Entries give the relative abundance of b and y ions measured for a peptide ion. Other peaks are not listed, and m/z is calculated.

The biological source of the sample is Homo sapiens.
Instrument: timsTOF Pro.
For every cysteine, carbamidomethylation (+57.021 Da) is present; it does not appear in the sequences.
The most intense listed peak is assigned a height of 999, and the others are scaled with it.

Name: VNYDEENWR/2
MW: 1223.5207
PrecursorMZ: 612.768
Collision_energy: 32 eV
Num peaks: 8
475.241 633 y3
492.209 620 b4
604.284 656 y4
621.251 414 b5
733.326 319 y5
848.353 934 y6
1011.417 999 y7
1125.460 402 y8

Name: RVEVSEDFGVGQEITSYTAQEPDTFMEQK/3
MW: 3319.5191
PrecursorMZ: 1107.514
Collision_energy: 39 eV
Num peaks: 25
275.171 999 y2
535.254 459 y4
682.323 390 y5
712.822 390 y12++
716.839 551 b13++
815.389 379 b7
823.905 632 b15++
888.393 52 y15++
898.398 258 y7
948.952 597 b17++
962.458 396 b8
995.450 482 y8
999.476 614 b18++
1034.995 333 b19++
1073.486 69 y18++
1099.024 534 b20++
1101.997 557 y19++
1118.548 201 b10
1124.493 195 y9
1163.545 534 b21++
1175.569 471 b11
1253.576 574 y22++
1311.089 448 y23++
1323.589 385 y11
1674.732 281 y14

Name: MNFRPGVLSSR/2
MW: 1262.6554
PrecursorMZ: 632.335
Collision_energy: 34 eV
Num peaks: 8
549.260 419 b4
618.357 533 y6
646.313 395 b5
703.334 185 b6
715.410 999 y7
802.403 385 b7
915.487 228 b8
1089.551 247 b10

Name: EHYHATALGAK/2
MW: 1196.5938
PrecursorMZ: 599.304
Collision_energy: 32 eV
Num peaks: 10
267.109 999 b2
388.255 622 y4
430.172 789 b3
560.340 739 y6
567.231 695 b4
631.377 492 y7
768.436 760 y8
810.353 456 b7
923.437 326 b8
931.500 912 y9

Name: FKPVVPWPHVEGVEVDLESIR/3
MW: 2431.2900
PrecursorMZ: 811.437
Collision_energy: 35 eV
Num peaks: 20
276.171 535 b2
288.203 553 y2
375.235 256 y3
571.360 199 b5
617.362 137 y5
658.861 393 b11++
687.372 416 b12++
732.389 362 y6
741.383 93 y13++
789.910 491 y14++
831.457 477 y7
882.949 336 y15++
931.476 999 y16++
951.545 115 b8
960.500 376 y8
965.017 314 b17++
981.010 787 y17++
1030.544 424 y18++
1079.071 340 y19++
1245.632 570 y11